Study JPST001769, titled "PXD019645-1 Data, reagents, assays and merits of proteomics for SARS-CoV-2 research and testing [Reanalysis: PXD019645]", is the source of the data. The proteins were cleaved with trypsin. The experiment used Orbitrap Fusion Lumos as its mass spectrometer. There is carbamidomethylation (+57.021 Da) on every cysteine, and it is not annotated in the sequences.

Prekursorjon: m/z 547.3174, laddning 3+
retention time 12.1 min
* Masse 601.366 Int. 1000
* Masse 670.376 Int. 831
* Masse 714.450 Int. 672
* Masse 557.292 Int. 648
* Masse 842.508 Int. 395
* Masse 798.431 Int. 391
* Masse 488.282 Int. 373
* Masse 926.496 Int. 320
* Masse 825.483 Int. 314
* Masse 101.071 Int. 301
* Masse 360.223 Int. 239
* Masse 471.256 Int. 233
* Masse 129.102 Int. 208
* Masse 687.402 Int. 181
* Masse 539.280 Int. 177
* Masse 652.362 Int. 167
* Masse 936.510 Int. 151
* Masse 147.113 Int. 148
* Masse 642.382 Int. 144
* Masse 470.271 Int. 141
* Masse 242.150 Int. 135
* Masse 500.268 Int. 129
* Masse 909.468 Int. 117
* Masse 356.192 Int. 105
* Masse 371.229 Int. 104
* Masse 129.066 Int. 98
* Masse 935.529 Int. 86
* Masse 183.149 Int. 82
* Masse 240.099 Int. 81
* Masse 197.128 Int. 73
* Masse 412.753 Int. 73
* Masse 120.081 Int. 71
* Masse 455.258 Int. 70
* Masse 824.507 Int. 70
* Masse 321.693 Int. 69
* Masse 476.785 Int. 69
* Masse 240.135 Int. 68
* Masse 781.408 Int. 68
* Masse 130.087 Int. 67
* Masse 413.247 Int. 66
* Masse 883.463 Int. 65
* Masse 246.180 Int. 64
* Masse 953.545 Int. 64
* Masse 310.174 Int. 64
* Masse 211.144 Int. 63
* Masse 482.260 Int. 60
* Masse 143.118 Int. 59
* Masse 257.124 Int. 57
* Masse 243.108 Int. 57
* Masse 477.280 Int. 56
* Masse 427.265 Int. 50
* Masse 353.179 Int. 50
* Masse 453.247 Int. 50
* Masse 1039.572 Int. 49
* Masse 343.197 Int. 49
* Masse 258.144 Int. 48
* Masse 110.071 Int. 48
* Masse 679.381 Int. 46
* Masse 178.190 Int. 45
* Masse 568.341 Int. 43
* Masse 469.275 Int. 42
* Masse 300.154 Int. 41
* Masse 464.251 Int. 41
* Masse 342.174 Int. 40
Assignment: KELEGLQQLLQNVK
Conf.: firm
Alternative assignments: none close
Modified residues: none
Matched intensity: 82%
Backbone bonds with an ion: 12 of 13
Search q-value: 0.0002
Precursor neutral mass: 1638.930 Da
Order not shown by the fragments: K1-E2
Peaks accounted for: y1 (147.113), y2 (246.180), y3 (360.223), y4 (488.282), y5 (601.366), y6 (714.450), y7 (842.508), b2 (258.144), b3 (371.229), b4 (500.268), b5 (557.292), b6 (670.376), b7 (798.431), b8 (926.496), b9 (1039.572), y1-H2O (129.102), y1-NH3 (130.087), y3-NH3 (343.197), y4-H2O (470.271), y4-NH3 (471.256), y7-NH3 (825.483), y7-NH3^2 (413.247), y8-NH3 (953.545), b2-H2O (240.135), b4-H2O (482.260), b5-H2O (539.280), b6-H2O (652.362), b7-NH3 (781.408), b8-NH3 (909.468), a6 (642.382), int LQ (242.150), int QN (243.108), int QQ (257.124), int LEG (300.154), int QNV (342.174), int LQN (356.192), int LQNV (455.258), int LLQN (469.275), imm Q (101.071)